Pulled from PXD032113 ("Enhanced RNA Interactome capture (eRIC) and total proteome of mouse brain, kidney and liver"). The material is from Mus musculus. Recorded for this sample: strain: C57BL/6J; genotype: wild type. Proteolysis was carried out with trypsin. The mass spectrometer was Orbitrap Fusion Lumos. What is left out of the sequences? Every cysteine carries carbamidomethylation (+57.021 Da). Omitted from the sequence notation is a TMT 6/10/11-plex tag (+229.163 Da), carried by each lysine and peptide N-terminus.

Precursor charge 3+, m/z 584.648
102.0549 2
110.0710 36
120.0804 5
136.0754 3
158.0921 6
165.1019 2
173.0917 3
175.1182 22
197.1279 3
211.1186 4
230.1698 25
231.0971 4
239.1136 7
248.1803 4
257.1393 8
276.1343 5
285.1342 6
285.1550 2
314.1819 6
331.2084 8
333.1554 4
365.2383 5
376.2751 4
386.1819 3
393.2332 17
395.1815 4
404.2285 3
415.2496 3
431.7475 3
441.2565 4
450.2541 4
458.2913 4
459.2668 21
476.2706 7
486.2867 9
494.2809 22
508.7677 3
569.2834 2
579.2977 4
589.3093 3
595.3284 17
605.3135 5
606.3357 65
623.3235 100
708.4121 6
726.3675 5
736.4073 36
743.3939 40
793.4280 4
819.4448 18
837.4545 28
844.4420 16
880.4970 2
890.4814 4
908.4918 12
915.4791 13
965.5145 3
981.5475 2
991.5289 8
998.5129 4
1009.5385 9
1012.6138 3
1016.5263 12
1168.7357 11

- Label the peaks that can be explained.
  y1+ +R = 175.1182, y3+ +GV = 331.2084, y4+ +Q = 459.2668, y5+ +F = 606.3357, y6+ +H = 743.3939, y7+ +T = 844.4420, y8+ +A = 915.4791, y9+ +T = 1016.5263, y9++ = 508.7677, b1+ +Y = 393.2332, b2+ +T = 494.2809, b3+ +E = 623.3235, b4+ +I = 736.4073, b5+ +T = 837.4545, b6+ +A = 908.4918, b7+ +T = 1009.5385, y1-NH3+ = 158.0921, y3-NH3+ = 314.1819, y4-H2O+ = 441.2565, y5-NH3+ = 589.3093, y6-NH3+ = 726.3675, y9-H2O+ = 998.5129, b2-H2O+ = 476.2706, b3-H2O+ = 605.3135, b5-H2O+ = 819.4448, b6-H2O+ = 890.4814, b7-H2O+ = 991.5289, a1+ = 365.2383, a3+ = 595.3284, a4+ = 708.4121, a6+ = 880.4970, a7+ = 981.5475, int. TA = 173.0917, int. TH-CO = 211.1186, int. TE = 231.0971, int. TH = 239.1136, int. HF-CO = 257.1393, int. FQ = 276.1343, int. HF = 285.1342, int. QGV = 285.1550, int. FQG = 333.1554, int. THF = 386.1819, imm E = 102.0549, imm H = 110.0710, imm F = 120.0804, imm Y = 136.0754, intact tag = 230.1698

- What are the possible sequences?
  YTEITATHFQGVR (very strong)

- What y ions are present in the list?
  y1, y3, y4, y5, y6, y7, y8 and y9.

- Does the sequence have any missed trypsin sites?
  None present.

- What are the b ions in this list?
  b1, b2, b3, b4, b5, b6 and b7.